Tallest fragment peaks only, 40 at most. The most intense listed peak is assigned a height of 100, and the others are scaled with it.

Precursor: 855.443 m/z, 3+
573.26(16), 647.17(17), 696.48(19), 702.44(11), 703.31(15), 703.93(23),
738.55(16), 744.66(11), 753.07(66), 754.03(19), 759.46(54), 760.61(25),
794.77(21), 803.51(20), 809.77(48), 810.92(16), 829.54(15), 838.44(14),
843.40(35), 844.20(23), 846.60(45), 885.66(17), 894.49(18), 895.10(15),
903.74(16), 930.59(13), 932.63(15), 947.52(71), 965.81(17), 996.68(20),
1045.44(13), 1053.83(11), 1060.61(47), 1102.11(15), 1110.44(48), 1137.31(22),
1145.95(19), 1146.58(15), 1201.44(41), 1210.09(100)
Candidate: IPQSHIQQIC[Carbamidomethyl]EAVLTSGENLAQK, probability 99%
Modified residues: carbamidomethylation on C10
Elemental formula: C109H182N32O37S
Explained intensity: 59%
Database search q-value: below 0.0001
Source protein: Glutathione S-transferase LANCL1 (LANCL1, A0A8C0SMD9)
Residues: 174-196
Species: Canis lupus
Neutral mass: 2563.307 Da
Residues whose order the peaks leave open: I1-Q8, I9-A12
Labelled peaks: {"573.26": "y5", "702.44": "y6", "759.46": "y7", "846.60": "y8", "947.52": "y9", "1060.61": "y10", "932.63": "b8", "703.31": "b12 2+", "753.07": "b13 2+", "809.77": "b14 2+", "903.74": "b16 2+", "996.68": "b18 2+", "1053.83": "b19 2+", "1110.44": "b20 2+", "1145.95": "b21 2+", "1210.09": "b22 2+", "894.49": "b16-H2O 2+"}

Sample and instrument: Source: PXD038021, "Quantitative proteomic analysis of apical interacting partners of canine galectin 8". Biological source: Canis lupus familiaris. Conditions of this sample: treatment: GST-galectin 8 pull-down; extract: apical biotinylation and two-step affinity purification. Cleaved with trypsin. Fragmentation by CID; spectra measured on LTQ Orbitrap Elite. Low-resolution MS/MS; allow 0.5 m/z on fragment masses.